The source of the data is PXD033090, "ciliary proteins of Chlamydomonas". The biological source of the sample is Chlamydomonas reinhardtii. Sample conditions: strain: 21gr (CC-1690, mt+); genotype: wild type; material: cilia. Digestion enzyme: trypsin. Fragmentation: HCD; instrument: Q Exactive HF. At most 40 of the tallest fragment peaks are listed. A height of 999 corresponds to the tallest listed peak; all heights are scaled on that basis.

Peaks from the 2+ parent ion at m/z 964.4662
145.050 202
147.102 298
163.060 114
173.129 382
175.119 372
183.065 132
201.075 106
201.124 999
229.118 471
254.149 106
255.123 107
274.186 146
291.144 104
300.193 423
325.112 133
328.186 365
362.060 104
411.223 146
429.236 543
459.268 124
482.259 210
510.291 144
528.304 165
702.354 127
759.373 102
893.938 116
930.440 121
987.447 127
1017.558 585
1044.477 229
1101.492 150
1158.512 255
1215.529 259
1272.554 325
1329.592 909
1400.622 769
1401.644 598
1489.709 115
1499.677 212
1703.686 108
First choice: TVVEVAGGGGGGGGGGGGGENAVR (secure, 99%)
Monoisotopic mass: 1926.9144 Da; Mass error: +1.8 ppm; Intensity explained: 71%; Measured neutral mass: 1926.918 Da; Residues whose order the peaks leave open: T1-V2, G18-E20, N21-A22
Annotated peaks:
145.050 202 ?
147.102 298 ?
163.060 114 ?
173.129 382 a2
175.119 372 y1
183.065 132 ?
201.075 106 ?
201.124 999 b2
229.118 471 VE internal
254.149 106 ?
255.123 107 ?
274.186 146 y2
291.144 104 ?
300.193 423 b3
325.112 133 ?
328.186 365 VVE internal
362.060 104 ?
411.223 146 b4-H2O
429.236 543 b4
459.268 124 y4
482.259 210 ?
510.291 144 b5-H2O
528.304 165 b5
702.354 127 y7
759.373 102 y8
893.938 116 ?
930.440 121 y11
987.447 127 y12
1017.558 585 ?
1044.477 229 y13
1101.492 150 y14
1158.512 255 y15
1215.529 259 y16
1272.554 325 y17
1329.592 909 y18
1400.622 769 y19
1401.644 598 ?
1489.709 115 ?
1499.677 212 y20
1703.686 108 ?